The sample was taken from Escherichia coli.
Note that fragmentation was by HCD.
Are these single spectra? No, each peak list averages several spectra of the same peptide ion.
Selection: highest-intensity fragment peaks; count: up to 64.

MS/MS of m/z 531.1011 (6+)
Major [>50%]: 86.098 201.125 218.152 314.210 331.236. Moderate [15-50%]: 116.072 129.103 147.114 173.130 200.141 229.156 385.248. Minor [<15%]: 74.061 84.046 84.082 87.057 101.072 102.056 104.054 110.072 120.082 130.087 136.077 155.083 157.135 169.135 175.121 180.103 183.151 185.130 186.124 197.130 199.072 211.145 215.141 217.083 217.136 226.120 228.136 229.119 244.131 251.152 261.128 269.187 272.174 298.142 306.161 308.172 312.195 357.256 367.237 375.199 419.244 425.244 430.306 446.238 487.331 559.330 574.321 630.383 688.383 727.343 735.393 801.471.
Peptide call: AVHIMGLLSAGGVHSHEDHIMAMVELAAER - 60% or something unlisted - 40%
Identified fragments: Imm-E-H2O = 84.046, Imm-L/I = 86.098, Imm-E = 102.056, Imm-M = 104.054, Imm-H = 110.072, y1 = 175.121, b3 = 308.172, y3 = 375.199, y4 = 446.238, y5 = 559.330, y6 = 688.383